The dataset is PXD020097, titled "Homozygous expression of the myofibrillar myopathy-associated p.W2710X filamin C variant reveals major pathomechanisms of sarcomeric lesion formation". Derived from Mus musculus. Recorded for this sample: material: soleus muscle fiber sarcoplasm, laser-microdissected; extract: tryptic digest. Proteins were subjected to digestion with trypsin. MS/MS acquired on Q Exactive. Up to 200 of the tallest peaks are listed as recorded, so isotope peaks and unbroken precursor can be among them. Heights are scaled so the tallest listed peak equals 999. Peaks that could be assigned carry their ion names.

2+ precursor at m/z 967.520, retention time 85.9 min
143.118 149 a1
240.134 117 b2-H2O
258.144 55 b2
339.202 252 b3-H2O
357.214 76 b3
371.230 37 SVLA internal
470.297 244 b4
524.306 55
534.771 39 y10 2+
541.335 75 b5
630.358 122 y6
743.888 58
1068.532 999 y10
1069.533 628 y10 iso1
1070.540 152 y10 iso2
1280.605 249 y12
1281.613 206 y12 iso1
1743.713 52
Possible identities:
#1 (cam)-LSVLALPDPPEDAEVVGR, probability 40%
Precursor neutral mass: 1933.025 Da